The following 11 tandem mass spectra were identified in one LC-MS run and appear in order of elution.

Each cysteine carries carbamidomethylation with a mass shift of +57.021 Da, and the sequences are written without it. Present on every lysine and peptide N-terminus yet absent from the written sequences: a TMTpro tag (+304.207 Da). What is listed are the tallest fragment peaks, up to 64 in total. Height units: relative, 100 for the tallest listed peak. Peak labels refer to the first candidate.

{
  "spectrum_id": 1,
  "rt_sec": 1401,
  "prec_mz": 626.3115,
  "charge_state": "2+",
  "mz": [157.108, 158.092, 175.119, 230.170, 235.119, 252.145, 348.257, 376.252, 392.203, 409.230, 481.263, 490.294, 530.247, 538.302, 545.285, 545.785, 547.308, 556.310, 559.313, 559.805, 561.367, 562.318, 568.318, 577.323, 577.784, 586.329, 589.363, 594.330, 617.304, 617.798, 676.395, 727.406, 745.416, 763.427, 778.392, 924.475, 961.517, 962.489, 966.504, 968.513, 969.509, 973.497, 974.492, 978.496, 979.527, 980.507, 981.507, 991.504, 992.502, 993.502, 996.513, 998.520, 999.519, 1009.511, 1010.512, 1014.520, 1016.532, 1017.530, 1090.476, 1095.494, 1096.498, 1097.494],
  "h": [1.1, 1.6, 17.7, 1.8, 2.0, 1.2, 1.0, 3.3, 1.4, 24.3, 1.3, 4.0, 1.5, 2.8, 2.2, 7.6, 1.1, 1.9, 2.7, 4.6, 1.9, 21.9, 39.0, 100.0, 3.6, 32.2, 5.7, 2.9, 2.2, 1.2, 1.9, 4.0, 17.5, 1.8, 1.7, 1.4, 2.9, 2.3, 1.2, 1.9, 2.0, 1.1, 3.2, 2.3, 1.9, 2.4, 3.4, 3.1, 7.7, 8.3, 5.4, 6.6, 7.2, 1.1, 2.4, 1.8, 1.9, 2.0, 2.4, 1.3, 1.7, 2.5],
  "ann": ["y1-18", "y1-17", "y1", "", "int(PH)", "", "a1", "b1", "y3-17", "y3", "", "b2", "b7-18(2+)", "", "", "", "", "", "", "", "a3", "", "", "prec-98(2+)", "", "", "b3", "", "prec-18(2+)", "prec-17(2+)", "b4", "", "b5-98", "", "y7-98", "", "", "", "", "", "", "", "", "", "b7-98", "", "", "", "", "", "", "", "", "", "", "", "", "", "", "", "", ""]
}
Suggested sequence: ANVSS[Phospho]PHR 99%
Mods: phosphorylation on S5
Monoisotopic mass: 1250.6093 Da
From protein: Proteasome inhibitor PI31 subunit (PSMF1, Q92530)
Position in protein: 149-156

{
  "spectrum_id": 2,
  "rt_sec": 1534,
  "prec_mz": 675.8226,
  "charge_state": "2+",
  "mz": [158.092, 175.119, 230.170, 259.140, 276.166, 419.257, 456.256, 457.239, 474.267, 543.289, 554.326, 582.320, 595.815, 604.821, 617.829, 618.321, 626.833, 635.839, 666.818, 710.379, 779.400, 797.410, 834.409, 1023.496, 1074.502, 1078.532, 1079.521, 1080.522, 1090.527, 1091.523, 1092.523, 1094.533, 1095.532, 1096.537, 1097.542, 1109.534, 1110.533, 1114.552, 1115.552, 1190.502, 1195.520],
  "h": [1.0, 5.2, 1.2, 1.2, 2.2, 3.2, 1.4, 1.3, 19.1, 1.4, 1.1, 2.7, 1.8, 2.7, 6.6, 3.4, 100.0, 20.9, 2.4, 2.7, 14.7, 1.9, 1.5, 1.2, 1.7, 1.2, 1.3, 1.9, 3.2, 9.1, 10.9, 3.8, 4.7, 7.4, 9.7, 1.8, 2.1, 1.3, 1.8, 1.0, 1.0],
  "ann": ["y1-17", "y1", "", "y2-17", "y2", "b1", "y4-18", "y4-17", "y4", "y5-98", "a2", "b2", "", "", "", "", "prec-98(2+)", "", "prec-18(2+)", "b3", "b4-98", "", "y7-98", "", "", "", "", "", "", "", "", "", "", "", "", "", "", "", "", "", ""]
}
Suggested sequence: NYQS[Phospho]PTTR 99%
Mods: phosphorylation on S4
Monoisotopic mass: 1349.6301 Da
From protein: Proline-rich protein 14 (PRR14, Q9BWN1)
Position in protein: 485-492

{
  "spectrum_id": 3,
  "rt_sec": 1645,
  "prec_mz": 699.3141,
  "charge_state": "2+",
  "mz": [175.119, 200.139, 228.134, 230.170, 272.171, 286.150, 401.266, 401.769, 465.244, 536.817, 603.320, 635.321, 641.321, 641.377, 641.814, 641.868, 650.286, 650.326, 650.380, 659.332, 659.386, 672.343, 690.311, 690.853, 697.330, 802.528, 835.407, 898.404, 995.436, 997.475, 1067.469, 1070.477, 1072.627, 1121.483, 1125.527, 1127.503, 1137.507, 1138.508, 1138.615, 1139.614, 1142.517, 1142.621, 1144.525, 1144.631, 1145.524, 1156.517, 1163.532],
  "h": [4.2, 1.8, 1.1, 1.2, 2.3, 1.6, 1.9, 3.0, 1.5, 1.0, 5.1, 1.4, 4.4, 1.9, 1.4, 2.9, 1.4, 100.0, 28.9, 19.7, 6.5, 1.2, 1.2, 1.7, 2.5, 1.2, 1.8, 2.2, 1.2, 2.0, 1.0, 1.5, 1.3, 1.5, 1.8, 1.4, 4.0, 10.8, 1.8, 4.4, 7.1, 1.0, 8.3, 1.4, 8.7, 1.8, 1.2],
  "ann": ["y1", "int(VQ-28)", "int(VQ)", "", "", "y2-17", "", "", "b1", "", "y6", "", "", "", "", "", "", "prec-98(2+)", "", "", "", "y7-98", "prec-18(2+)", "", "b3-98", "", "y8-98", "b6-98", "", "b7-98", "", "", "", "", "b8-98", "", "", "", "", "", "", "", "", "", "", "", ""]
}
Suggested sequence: CYS[Phospho]GGSVQR 95%
Mods: phosphorylation on S3
Monoisotopic mass: 1396.6131 Da
From protein: Protein FAM53B (FAM53B, Q14153)
Position in protein: 146-154

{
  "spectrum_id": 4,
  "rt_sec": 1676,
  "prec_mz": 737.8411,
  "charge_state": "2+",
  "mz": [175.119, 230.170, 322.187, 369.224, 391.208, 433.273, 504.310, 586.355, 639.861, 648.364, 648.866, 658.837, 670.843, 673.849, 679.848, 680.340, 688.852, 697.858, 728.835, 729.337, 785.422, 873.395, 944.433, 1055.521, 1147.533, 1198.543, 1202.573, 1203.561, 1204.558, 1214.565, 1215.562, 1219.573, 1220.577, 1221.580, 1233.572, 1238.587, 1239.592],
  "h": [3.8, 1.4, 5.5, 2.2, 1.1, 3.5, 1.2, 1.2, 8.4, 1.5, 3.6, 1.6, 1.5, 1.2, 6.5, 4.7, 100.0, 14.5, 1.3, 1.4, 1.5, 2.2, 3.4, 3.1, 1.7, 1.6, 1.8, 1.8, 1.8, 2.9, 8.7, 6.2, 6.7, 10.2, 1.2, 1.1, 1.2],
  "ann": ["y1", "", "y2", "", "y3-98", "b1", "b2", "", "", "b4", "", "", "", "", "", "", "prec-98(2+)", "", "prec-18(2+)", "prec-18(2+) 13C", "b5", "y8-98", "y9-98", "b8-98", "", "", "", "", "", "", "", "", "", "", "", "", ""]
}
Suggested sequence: QAGSHSNS[Phospho]FR 85%; or QAGSHS[Phospho]NSFR 15%
Mods: phosphorylation on S8
Monoisotopic mass: 1473.6686 Da
From protein: Receptor-type tyrosine-protein phosphatase alpha (PTPRA, P18433)
Position in protein: 182-191

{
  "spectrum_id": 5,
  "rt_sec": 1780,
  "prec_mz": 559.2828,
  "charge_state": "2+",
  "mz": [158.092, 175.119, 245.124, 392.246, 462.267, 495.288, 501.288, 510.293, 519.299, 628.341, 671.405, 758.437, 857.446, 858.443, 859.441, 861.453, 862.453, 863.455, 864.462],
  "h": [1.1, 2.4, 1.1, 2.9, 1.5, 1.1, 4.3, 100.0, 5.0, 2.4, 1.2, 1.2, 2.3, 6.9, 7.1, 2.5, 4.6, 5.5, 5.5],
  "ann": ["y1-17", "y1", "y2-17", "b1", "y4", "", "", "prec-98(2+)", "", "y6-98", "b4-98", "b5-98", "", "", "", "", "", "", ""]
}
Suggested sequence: SPS[Phospho]LSSR 90%; or S[Phospho]PSLSSR 5%
Mods: phosphorylation on S3
Monoisotopic mass: 1116.5501 Da
From protein: CAP-Gly domain-containing linker protein 4 (CLIP4, Q8N3C7)
Position in protein: 457-463

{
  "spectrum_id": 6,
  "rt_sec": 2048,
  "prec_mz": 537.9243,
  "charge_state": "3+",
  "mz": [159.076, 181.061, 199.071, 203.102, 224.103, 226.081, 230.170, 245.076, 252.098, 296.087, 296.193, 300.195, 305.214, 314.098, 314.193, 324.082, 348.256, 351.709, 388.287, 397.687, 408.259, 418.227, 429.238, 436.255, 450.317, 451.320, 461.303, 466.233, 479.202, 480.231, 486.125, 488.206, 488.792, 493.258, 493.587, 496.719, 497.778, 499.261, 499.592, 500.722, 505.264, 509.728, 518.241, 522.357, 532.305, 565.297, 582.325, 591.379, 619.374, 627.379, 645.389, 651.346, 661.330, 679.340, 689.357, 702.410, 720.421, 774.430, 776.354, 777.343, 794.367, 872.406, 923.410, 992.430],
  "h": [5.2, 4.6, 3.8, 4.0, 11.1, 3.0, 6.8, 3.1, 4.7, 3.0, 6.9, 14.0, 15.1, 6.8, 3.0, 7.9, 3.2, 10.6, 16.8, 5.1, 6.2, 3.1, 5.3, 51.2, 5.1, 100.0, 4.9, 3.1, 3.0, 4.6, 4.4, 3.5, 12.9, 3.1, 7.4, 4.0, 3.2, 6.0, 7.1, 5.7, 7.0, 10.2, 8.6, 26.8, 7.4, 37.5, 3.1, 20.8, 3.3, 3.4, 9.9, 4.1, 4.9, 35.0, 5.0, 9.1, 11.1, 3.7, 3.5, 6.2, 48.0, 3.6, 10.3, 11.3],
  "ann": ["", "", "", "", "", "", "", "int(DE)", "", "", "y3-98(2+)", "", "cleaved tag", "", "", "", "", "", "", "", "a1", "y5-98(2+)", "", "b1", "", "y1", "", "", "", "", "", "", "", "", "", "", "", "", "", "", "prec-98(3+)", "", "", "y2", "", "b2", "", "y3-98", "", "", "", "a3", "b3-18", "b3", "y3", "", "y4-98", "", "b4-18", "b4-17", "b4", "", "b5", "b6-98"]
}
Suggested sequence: MENDES[Phospho]AK 99%
Mods: phosphorylation on S6
Monoisotopic mass: 1610.7508 Da
From protein: Myelin expression factor 2 (MYEF2, Q9P2K5)
Position in protein: 54-61

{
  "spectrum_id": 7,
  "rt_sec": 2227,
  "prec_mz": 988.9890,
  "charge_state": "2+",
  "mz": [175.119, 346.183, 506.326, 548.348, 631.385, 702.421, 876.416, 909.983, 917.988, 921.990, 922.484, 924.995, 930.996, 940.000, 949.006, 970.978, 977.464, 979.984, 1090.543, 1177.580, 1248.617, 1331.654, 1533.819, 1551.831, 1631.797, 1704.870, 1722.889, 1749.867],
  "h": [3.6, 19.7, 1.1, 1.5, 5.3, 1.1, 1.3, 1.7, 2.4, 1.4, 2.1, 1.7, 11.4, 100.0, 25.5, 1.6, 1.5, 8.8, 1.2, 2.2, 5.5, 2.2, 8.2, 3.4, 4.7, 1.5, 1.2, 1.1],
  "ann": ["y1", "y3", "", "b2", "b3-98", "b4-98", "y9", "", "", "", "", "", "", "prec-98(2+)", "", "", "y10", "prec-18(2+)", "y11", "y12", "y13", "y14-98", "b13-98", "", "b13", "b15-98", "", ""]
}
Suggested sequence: SRT[Phospho]ASLTSAASVDGNR 95%
Mods: phosphorylation on T3
Monoisotopic mass: 1975.9649 Da
From protein: Protein NDRG2 (NDRG2, Q9UN36)
Position in protein: 328-343

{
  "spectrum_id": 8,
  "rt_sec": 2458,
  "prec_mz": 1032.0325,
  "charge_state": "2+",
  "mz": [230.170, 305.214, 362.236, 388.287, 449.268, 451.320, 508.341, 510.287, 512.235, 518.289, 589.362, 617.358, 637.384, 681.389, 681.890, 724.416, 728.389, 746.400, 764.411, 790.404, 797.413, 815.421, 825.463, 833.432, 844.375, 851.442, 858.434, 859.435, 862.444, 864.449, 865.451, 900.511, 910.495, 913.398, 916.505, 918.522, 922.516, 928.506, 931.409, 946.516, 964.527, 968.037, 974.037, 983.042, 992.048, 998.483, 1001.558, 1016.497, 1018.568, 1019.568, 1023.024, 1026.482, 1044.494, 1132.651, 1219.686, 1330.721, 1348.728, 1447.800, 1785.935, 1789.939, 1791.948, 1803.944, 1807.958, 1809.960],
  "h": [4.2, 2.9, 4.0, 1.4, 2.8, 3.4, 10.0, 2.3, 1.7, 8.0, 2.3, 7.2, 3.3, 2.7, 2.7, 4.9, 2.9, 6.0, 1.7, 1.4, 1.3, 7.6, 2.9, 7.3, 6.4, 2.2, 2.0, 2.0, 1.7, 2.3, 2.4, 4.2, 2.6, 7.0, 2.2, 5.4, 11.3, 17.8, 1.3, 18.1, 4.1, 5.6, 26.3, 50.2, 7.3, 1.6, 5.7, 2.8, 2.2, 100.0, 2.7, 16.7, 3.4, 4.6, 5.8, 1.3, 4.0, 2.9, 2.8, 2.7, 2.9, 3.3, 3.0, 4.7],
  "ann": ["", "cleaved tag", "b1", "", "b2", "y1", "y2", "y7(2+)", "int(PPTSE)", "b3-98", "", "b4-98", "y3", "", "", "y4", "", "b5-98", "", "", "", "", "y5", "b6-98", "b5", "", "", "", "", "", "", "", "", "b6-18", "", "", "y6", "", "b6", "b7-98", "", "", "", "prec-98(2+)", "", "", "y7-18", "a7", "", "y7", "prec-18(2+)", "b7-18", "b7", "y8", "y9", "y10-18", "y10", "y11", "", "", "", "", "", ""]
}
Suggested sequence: GSS[Phospho]VESLPPTSEGK 98%
Mods: phosphorylation on S3
Monoisotopic mass: 2062.0481 Da
From protein: Mitogen-activated protein kinase kinase kinase 7 (MAP3K7, O43318)
Position in protein: 373-386

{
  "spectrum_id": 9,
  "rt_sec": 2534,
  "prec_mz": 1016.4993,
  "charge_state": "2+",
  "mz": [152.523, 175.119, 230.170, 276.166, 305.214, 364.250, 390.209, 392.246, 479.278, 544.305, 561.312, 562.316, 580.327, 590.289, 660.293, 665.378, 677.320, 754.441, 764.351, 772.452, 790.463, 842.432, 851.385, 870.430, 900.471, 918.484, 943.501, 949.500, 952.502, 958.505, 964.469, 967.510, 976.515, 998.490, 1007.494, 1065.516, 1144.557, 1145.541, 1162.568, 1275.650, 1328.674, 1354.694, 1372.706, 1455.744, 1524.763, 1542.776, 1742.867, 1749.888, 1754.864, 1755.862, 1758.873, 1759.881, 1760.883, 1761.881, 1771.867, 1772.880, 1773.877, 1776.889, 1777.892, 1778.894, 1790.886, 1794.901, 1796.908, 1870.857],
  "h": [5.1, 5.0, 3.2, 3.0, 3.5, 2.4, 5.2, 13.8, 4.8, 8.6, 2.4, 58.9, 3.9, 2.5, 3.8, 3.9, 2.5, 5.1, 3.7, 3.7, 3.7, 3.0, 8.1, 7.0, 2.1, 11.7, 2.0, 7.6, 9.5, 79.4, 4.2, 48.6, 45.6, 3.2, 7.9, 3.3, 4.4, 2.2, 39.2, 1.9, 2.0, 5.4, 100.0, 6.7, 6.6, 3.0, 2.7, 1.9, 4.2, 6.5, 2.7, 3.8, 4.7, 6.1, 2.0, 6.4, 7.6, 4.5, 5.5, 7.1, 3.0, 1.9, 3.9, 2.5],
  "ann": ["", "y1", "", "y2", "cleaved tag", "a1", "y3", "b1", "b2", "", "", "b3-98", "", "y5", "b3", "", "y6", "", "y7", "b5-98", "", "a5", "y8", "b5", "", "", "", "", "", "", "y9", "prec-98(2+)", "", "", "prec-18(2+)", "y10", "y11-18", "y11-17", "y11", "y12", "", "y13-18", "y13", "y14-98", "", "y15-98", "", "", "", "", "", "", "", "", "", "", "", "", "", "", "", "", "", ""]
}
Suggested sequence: SST[Phospho]PLPTISSSAENTR 99%
Mods: phosphorylation on T3
Monoisotopic mass: 2030.9846 Da
From protein: Lamina-associated polypeptide 2, isoform alpha (TMPO, P42166)
Position in protein: 158-173

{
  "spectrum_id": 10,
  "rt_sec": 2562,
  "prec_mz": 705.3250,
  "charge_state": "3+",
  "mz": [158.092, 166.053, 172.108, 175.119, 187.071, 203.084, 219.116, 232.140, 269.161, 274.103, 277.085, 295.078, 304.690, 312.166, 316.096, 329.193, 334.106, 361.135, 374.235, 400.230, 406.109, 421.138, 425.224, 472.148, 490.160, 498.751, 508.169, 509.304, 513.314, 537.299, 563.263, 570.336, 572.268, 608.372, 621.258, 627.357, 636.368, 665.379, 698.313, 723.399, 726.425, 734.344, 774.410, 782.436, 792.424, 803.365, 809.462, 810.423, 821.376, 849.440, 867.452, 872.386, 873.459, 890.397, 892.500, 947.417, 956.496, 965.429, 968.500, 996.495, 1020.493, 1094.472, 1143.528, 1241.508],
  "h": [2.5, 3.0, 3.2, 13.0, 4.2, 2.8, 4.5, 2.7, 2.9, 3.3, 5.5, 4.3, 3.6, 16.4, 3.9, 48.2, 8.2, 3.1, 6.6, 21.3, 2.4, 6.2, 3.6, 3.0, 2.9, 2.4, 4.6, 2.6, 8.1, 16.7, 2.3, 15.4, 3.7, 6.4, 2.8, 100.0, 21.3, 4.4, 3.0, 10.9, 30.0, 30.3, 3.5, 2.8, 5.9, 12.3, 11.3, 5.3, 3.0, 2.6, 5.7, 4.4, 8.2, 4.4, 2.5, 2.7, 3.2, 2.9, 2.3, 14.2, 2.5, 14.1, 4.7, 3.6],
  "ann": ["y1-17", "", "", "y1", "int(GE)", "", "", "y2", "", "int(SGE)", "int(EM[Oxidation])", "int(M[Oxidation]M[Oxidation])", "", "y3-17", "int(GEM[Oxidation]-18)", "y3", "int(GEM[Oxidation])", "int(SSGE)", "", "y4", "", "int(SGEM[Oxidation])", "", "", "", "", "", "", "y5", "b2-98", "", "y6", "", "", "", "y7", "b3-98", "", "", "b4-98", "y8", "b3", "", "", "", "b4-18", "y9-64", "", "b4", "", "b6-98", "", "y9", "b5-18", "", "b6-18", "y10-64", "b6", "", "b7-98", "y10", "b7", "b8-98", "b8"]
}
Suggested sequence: S[Phospho]YVSSGEM[Oxidation]M[Oxidation]VGGLAPGR 99%
Mods: phosphorylation on S1, oxidation on M8 and oxidation on M9
Monoisotopic mass: 2112.9546 Da
From protein: Glial fibrillary acidic protein (GFAP, P14136)
Position in protein: 13-29

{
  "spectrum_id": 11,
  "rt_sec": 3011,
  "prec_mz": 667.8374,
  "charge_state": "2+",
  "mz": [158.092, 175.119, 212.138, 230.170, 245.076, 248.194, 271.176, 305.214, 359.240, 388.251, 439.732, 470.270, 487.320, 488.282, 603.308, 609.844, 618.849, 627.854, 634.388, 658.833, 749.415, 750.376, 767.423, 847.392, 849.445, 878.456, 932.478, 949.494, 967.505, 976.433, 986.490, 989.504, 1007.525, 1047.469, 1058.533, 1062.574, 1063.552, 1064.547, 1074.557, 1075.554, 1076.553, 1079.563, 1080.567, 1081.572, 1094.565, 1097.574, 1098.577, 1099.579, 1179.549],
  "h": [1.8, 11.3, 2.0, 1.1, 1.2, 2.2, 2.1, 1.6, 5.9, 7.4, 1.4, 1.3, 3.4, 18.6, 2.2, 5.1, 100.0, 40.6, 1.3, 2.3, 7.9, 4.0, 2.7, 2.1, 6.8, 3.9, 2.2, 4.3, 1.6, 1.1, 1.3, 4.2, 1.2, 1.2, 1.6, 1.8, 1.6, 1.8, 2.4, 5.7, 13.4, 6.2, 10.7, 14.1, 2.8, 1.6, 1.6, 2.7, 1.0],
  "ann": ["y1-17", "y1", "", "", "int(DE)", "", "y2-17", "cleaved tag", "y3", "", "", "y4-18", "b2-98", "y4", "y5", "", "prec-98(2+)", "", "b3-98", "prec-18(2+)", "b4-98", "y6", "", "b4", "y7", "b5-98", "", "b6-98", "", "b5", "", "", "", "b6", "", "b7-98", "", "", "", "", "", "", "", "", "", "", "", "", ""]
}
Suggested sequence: T[Phospho]VFDEAIR 99%
Mods: phosphorylation on T1
Monoisotopic mass: 1333.6604 Da

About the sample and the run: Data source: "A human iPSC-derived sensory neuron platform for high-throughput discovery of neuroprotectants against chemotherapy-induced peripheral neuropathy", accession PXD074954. This one is from Homo sapiens. Recorded for this sample: run type: fraction series; extract: Fe-NTA phosphopeptide enrichment; fraction: 21. The peptides result from digestion with trypsin. Note that the data were acquired on Orbitrap Ascend with HCD fragmentation.